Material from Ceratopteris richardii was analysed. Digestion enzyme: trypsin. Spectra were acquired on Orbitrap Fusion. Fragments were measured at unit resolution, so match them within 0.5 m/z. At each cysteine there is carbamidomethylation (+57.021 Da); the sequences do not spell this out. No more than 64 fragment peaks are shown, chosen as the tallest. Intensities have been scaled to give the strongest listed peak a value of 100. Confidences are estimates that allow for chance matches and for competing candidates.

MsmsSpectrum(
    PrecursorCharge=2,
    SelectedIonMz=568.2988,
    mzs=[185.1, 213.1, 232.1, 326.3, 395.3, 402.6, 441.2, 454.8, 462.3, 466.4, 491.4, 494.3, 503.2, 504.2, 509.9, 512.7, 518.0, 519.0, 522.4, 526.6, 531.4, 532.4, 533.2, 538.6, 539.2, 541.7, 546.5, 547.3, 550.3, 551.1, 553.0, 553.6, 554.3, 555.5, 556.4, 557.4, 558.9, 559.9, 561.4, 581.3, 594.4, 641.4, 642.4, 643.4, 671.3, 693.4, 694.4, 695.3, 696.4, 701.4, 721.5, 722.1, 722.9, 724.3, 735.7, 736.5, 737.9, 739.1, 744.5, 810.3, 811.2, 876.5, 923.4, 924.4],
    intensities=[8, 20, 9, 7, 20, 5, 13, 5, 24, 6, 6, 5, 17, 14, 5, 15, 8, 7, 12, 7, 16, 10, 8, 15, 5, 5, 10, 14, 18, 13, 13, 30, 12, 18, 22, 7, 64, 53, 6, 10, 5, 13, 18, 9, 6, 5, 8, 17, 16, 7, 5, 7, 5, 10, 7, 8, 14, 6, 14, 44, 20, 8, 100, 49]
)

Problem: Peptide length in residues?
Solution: 9 residues in total.

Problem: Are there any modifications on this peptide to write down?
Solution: No modifications to list.

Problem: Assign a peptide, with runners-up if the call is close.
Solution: {"VLIDNWYGR": "99%"}

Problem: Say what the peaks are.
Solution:
185.1,a2
213.1,b2
232.1,y2
326.3,b3
395.3,y3
441.2,b4
462.3,y7^2+
558.9,p-18^2+
581.3,y4
695.3,y5
810.3,y6
811.2,y6 M+1
876.5,a7
923.4,y7
924.4,y7 M+1

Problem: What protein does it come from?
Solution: SMP-30/Gluconolactonase/LRE-like region domain-containing protein (KP509_20G049800, A0A8T2SF65), residues 140 to 148.